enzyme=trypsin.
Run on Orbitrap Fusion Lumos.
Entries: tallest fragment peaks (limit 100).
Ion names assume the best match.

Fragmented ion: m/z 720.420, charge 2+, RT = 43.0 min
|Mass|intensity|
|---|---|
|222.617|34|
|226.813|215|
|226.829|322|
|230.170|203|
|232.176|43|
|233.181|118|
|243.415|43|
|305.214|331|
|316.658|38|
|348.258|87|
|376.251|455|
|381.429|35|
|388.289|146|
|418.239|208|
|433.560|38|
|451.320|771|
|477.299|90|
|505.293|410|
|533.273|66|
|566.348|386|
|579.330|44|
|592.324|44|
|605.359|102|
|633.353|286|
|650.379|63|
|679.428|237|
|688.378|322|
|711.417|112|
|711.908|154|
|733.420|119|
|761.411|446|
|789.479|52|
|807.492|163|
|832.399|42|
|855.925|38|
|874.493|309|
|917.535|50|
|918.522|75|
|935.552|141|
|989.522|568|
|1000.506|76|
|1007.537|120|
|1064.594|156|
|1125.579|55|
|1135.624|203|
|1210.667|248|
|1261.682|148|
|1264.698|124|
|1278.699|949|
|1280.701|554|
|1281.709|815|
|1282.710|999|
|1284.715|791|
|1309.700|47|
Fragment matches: 451.32 -> y1 | 566.35 -> y2 | 679.43 -> y3 | 807.49 -> y4 | 935.55 -> y5 | 1064.59 -> y6 | 376.25 -> b1 | 505.29 -> b2 | 633.35 -> b3 | 761.41 -> b4 | 874.49 -> b5 | 989.52 -> b6 | 789.48 -> y4-H2O | 917.54 -> y5-H2O | 918.52 -> y5-NH3 | 348.26 -> a1 | 477.30 -> a2 | 605.36 -> a3 | 733.42 -> a4 | 711.42 -> p-H2O²⁺ | 711.91 -> p-NH3²⁺ | 305.21 -> tag ion
Best match: (+304.21)-AEQQLDK(+304.21)
Conf.: 0.99
Bonds covered: 6 of 6
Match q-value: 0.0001
Precursor neutral mass: 1438.825 Da